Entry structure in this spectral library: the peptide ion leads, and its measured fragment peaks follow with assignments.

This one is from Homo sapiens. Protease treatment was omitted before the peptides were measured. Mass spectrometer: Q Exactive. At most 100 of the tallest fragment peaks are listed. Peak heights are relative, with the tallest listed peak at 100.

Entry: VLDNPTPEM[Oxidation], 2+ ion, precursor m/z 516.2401
| 149.0265 | 4 |;
| 166.0530 | 45 | = y1;
| 169.0967 | 2 |;
| 171.1126 | 6 | = internal PT-CO;
| 177.0865 | 1 |;
| 181.0967 | 2 | = internal PT-H2O;
| 185.1647 | 30 | = a2;
| 195.0757 | 1 |;
| 199.1073 | 14 | = internal PT;
| 202.0818 | 2 | = internal DN-CO;
| 209.0921 | 1 | = internal PE-H2O;
| 212.1029 | 3 | = internal NP;
| 213.0867 | 5 |;
| 213.1594 | 15 | = b2;
| 227.1024 | 23 | = internal PE;
| 229.1182 | 2 | = internal LD;
| 230.0770 | 4 | = internal DN;
| 259.0744 | 3 |;
| 263.1389 | 2 |;
| 277.0850 | 13 | = y2-H2O;
| 279.0972 | 1 |;
| 280.1656 | 1 |;
| 292.1284 | 1 |;
| 295.0954 | 8 | = y2;
| 296.1243 | 1 |;
| 298.1759 | 1 |;
| 310.1387 | 3 |;
| 313.1504 | 2 | = internal NPT;
| 326.1702 | 2 |;
| 327.1298 | 1 | = internal DNP;
| 328.1495 | 14 | = y3-CH4SO;
| 328.1865 | 8 | = b3;
| 343.1608 | 5 | = internal LDN;
| 356.1270 | 9 |;
| 371.1565 | 2 |;
| 374.1372 | 21 | = y3-H2O;
| 382.1718 | 1 |;
| 383.1546 | 2 |;
| 392.1479 | 100 | = y3;
| 397.2076 | 6 |;
| 407.1910 | 1 |;
| 410.1664 | 2 |;
| 411.1486 | 2 |;
| 411.2609 | 1 |;
| 414.2344 | 2 | = a4;
| 423.1870 | 1 |;
| 425.2000 | 9 | = b4-NH3;
| 428.1756 | 4 | = internal DNPT;
| 442.2284 | 14 | = b4;
| 475.1832 | 1 | = y4-H2O;
| 492.2100 | 1 |;
| 493.1955 | 5 | = y4;
| 494.2610 | 1 |;
| 496.2401 | 1 |;
| 503.1766 | 2 |;
| 506.2210 | 3 |;
| 506.7755 | 1 |;
| 509.2358 | 2 |;
| 510.2194 | 1 |;
| 522.2540 | 6 | = b5-NH3;
| 524.2307 | 4 |;
| 526.2629 | 2 |;
| 539.2849 | 3 | = b5;
| 552.2304 | 1 |;
| 572.2382 | 8 | = y5-H2O;
| 577.2958 | 2 |;
| 578.2885 | 1 |;
| 579.2808 | 2 |;
| 589.2711 | 2 |;
| 590.2489 | 12 | = y5;
| 595.3091 | 6 |;
| 605.2900 | 4 |;
| 612.3375 | 1 | = a6;
| 616.3719 | 1 |;
| 622.3185 | 7 | = b6-H2O;
| 623.3032 | 10 | = b6-NH3;
| 640.3310 | 8 | = b6;
| 704.2901 | 1 | = y6;
| 717.4244 | 5 |;
| 752.3716 | 1 |;
| 755.3215 | 1 | = y7-CH4SO;
| 767.4026 | 1 |;
| 768.4181 | 1 |;
| 801.3116 | 3 | = y7-H2O;
| 832.4516 | 10 |;
| 854.4601 | 1 |;
| 866.4208 | 4 | = b8;
| 911.4902 | 2 |;
| 929.5081 | 10 |;
| 932.4430 | 2 |;
| 1030.5900 | 6 |
Estimated probability: 0.99

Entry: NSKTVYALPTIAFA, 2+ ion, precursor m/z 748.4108
| 120.0772 | 26 |;
| 129.1018 | 3 |;
| 136.0754 | 2 | = imm. Y;
| 169.1333 | 5 |;
| 171.1121 | 3 | = internal PT-CO;
| 181.0968 | 16 | = internal PT-H2O;
| 185.1280 | 1 | = internal AL;
| 191.1178 | 8 |;
| 197.1286 | 7 |;
| 199.1073 | 8 | = internal PT;
| 219.1125 | 8 | = y2-H2O;
| 229.1548 | 2 |;
| 237.1229 | 24 | = y2;
| 266.1853 | 2 |;
| 267.1486 | 1 |;
| 284.1967 | 5 |;
| 294.1813 | 12 | = internal LPT-H2O;
| 308.1600 | 2 | = y3;
| 312.1915 | 10 | = internal LPT;
| 326.1720 | 1 |;
| 344.1812 | 11 |;
| 355.2337 | 3 |;
| 365.2196 | 3 |;
| 382.6996 | 2 | = b7²⁺;
| 383.2296 | 15 | = internal ALPT;
| 413.2114 | 1 | = b4-H2O;
| 417.2110 | 2 |;
| 421.2445 | 2 | = y4;
| 423.2249 | 3 |;
| 431.2173 | 5 |;
| 435.2238 | 1 | = internal TVYA;
| 459.7692 | 1 |;
| 496.3071 | 2 |;
| 502.3033 | 2 |;
| 512.2831 | 6 | = b5-H2O;
| 522.2934 | 1 | = y5;
| 524.2753 | 2 |;
| 530.2931 | 12 | = b5;
| 548.3067 | 3 |;
| 560.3060 | 5 |;
| 563.3180 | 2 |;
| 569.3112 | 3 |;
| 580.8344 | 2 |;
| 601.3298 | 1 | = y6-H2O;
| 607.8475 | 2 |;
| 616.3534 | 1 |;
| 619.3439 | 16 | = y6;
| 623.3400 | 3 |;
| 646.3049 | 1 |;
| 675.3506 | 2 | = b6-H2O;
| 676.4063 | 7 |;
| 677.3975 | 3 |;
| 693.3517 | 5 | = b6;
| 694.3650 | 2 |;
| 696.3955 | 2 |;
| 714.4159 | 2 | = y7-H2O;
| 722.4052 | 4 |;
| 732.4288 | 3 | = y7;
| 736.4174 | 5 |;
| 745.4198 | 1 |;
| 746.3790 | 6 | = b7-H2O;
| 763.4336 | 2 |;
| 764.3938 | 20 | = b7;
| 797.3966 | 2 |;
| 811.3989 | 2 |;
| 814.4578 | 2 |;
| 832.4626 | 2 |;
| 835.4930 | 6 |;
| 841.4581 | 2 |;
| 842.4442 | 2 |;
| 849.4819 | 5 | = a8;
| 859.4667 | 12 | = b8-H2O;
| 860.4572 | 13 | = b8-NH3;
| 862.4504 | 1 |;
| 877.4757 | 100 | = b8;
| 912.5151 | 2 |;
| 918.5388 | 2 |;
| 936.5433 | 2 |;
| 945.5318 | 1 |;
| 948.5092 | 2 | = y9-H2O;
| 961.5052 | 1 |;
| 974.5291 | 5 | = b9;
| 1029.5560 | 4 |;
| 1031.5366 | 2 |;
| 1032.5703 | 2 |;
| 1050.5867 | 1 |;
| 1057.5669 | 70 | = b10-H2O;
| 1075.5696 | 45 | = b10;
| 1101.5930 | 1 |;
| 1119.5985 | 7 |;
| 1128.5979 | 1 |;
| 1137.6097 | 6 |;
| 1142.6545 | 11 |;
| 1146.6168 | 2 |;
| 1160.6401 | 1 |;
| 1170.6453 | 22 | = b11-H2O;
| 1188.6638 | 3 | = b11;
| 1189.6523 | 1 |;
| 1241.6897 | 7 | = b12-H2O;
| 1259.6965 | 11 | = b12
Estimated probability: 0.99